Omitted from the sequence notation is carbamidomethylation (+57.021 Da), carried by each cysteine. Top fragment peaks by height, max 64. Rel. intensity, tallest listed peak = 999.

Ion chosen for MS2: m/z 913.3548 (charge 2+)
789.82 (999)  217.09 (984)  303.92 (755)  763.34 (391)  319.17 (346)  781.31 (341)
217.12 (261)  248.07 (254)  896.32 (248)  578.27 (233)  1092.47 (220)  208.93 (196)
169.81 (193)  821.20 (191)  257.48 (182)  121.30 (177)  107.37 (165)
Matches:
* SCPNDCSNQGQCVSGR (0.90)
Elemental formula: C66H108N26O29S3; Theoretical neutral mass: 1824.6938 Da; Matched intensity: 45%; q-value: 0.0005; Taxon: Mus musculus; Stretches of unproven order: S1-C2, P3-C6, S7-Q9, G10-Q11, C12-V13, S14-R16
Fragment annotation:
789.82 (999)[y_14 2+]  217.09 (984)[?]  303.92 (755)[?]  763.34 (391)[y_7]  319.17 (346)[y_3]  781.31 (341)[y_14-NH3 2+]
217.12 (261)[?]  248.07 (254)[b_2]  896.32 (248)[?]  578.27 (233)[y_5]  1092.47 (220)[y_10]  208.93 (196)[?]
169.81 (193)[?]  821.20 (191)[?]  257.48 (182)[?]  121.30 (177)[?]  107.37 (165)[?]

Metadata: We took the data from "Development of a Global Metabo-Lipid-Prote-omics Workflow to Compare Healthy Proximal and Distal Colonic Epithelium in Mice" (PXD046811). Organism: Mus musculus. The sample: genotype: wild type; health: healthy. enzyme=trypsin. Instrument = Q Exactive HF-X; fragmentation = HCD.